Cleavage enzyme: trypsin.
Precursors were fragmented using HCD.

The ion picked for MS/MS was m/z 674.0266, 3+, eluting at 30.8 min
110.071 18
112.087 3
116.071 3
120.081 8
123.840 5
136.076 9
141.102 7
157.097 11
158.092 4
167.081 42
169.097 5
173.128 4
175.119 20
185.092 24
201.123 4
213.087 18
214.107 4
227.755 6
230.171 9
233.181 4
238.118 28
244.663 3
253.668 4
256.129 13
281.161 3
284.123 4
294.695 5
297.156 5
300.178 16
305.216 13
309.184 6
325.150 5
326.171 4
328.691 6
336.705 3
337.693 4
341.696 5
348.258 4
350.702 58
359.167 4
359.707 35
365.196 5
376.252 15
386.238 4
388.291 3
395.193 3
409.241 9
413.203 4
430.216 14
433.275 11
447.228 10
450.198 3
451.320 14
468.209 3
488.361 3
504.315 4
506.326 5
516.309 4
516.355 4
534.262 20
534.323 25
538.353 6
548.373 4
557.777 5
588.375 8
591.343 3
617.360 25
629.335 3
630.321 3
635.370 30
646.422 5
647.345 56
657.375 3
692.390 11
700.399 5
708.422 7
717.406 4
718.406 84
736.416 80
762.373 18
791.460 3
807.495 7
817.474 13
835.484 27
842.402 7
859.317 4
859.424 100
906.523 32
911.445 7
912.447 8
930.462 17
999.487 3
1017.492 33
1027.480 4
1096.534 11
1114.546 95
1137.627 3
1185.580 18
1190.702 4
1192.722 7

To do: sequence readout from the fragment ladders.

Neutral precursor mass: 2019.058 Da, from m/z 674.0266 at charge 3+.

y series, reading in from the C-terminus, initial value water plus a proton (19.018):
y1 175.119: +156.101 = R
y ion 447.228: +272.109 = residues not identified by this step
y ion 534.262: +87.034 = S
y ion 647.345: +113.083 = L/I
y ion 762.373: +115.028 = D
y ion 859.424: +97.051 = P
y ion 930.462: +71.038 = A
y ion 1017.492: +87.030 = S
y ion 1114.546: +97.054 = P
y ion 1185.580: +71.034 = A
Step from the last y ion to MH+: 834.49 = residues not identified by this step

Reading from the N-terminal end, the b series starts at a proton (1.007):
b1 376.252: +375.245 = A with the terminal +304.21
b2 433.275: +57.023 = G
b3 534.323: +101.048 = T
b4 635.370: +101.047 = T
b5 736.416: +101.046 = T
b6 835.484: +99.068 = V
b7 906.523: +71.039 = A

These steps get as far as [TMTpro]-AGTTTVAPSAPDLS<272.109>R, leaving the gaps open. L = Leu or Ile.

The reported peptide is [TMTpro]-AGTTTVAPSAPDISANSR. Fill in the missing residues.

272.109 Da is ANS, whose residues add up to 272.112.
Whole peptide: calculated 2019.056 Da, measured 2019.058.

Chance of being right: 0.99
Annotation:
112.087: imm(R-NH3)
141.102: AP-CO internal
157.097: PS-CO internal
158.092: y1-NH3
167.081: PS-H2O internal
169.097: AP internal
173.128: TV-CO internal
175.119: y1
185.092: PS internal
201.123: TV internal
213.087: PD internal
238.118: APS-H2O internal
256.129: APS internal
284.123: APD internal
305.216: whole tag
326.171: PDI internal
348.258: a1
359.167: y3-NH3
376.252: b1
413.203: PDIS internal
430.216: y8²⁺
433.275: b2
447.228: y4
468.209: PSAPD internal
506.326: a3
516.309: b3-H2O
534.262: y5
534.323: b3
557.777: y11²⁺
617.360: b4-H2O
629.335: y6-H2O
630.321: y6-NH3
635.370: b4
647.345: y6
708.422: a5
718.406: b5-H2O
736.416: b5
762.373: y7
817.474: b6-H2O
835.484: b6
842.402: y8-NH3
859.424: y8
906.523: b7
912.447: y9-H2O
930.462: y9
999.487: y10-H2O
1017.492: y10
1096.534: y11-H2O
1114.546: y11
1185.580: y12